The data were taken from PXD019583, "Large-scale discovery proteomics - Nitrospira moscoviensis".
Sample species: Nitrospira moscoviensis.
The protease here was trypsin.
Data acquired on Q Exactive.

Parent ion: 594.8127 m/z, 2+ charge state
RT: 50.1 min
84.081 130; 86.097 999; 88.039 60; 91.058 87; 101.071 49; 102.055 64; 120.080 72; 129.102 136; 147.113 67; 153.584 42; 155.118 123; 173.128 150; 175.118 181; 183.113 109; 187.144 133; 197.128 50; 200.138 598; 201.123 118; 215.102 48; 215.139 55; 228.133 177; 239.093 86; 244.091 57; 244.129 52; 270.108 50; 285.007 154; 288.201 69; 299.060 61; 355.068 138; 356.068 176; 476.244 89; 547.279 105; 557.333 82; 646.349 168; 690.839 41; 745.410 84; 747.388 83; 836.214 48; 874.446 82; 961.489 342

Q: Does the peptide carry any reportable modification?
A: The answer is no.

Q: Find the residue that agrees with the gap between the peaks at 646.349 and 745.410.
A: gap=99.061; residue=valine (V); residue mass=99.068

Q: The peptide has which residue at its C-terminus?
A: Residue: arginine (R).

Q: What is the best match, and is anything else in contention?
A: NISEVVASVDR
Confidence: secure, 99%

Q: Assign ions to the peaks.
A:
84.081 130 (?); 86.097 999 (imm. L/I); 88.039 60 (imm. D); 91.058 87 (?); 101.071 49 (?); 102.055 64 (imm. E); 120.080 72 (?); 129.102 136 (?); 147.113 67 (?); 153.584 42 (?); 155.118 123 (?); 173.128 150 (internal IS-CO); 175.118 181 (y1); 183.113 109 (internal IS-H2O); 187.144 133 (?); 197.128 50 (?); 200.138 598 (a2); 201.123 118 (internal IS); 215.102 48 (internal VD); 215.139 55 (?); 228.133 177 (b2); 239.093 86 (?); 244.091 57 (?); 244.129 52 (?); 270.108 50 (?); 285.007 154 (?); 288.201 69 (?); 299.060 61 (?); 355.068 138 (?); 356.068 176 (?); 476.244 89 (y4); 547.279 105 (y5); 557.333 82 (?); 646.349 168 (y6); 690.839 41 (?); 745.410 84 (y7); 747.388 83 (?); 836.214 48 (?); 874.446 82 (?); 961.489 342 (y9)

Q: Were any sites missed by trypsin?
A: Count: 0.